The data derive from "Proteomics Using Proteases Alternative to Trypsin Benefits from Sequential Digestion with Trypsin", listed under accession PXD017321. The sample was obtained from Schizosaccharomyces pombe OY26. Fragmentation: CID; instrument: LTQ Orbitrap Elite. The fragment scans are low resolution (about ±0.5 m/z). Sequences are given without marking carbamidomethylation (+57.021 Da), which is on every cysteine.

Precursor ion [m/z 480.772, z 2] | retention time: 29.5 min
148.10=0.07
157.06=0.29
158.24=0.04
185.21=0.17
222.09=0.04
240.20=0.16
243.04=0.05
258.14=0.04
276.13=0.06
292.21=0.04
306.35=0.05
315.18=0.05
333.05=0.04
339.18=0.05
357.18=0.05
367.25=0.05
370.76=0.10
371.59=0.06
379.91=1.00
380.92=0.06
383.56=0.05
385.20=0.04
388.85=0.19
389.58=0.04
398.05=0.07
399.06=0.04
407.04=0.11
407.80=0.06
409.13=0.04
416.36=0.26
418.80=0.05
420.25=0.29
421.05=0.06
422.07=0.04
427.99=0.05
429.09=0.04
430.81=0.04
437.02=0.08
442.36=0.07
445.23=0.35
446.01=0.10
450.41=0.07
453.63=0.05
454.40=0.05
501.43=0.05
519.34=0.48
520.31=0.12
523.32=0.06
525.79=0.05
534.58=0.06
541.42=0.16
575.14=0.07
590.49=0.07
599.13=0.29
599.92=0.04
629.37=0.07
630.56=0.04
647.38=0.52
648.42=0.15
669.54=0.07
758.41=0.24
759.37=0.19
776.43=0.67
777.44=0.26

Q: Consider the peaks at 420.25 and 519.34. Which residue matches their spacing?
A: The distance between the peaks is 99.09, which fits the residue mass of valine (V), 99.07.

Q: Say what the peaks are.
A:
379.91 → y7-H2O 2+
776.43 → y7
647.38 → y6
519.34 → y5
445.23 → y8 2+
157.06 → a2
420.25 → y4
777.44 → y7 isotope
758.41 → y7-H2O
388.85 → y7 2+
185.21 → b2
541.42 → b5
648.42 → y6 isotope
520.31 → y5 isotope
442.36 → b4
629.37 → y6-H2O
669.54 → b6
148.10 → y1
421.05 → y4 isotope
523.32 → b5-H2O
292.21 → y3

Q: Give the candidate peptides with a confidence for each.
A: AIEKVKSGE (confidence 99%)

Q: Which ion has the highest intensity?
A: The ion at m/z 379.91 is y7-H2O 2+, corresponding to the last 7 residues (EKVKSGE), charge 2+ after loss of water.

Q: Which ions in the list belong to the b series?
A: b2, b4, b5 and b6.

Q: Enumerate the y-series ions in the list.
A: y1, y3, y4, y5, y6, y7 and y8.

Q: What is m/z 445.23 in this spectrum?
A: m/z 445.23, ion y8 2+, the last 8 residues (IEKVKSGE), charge 2+.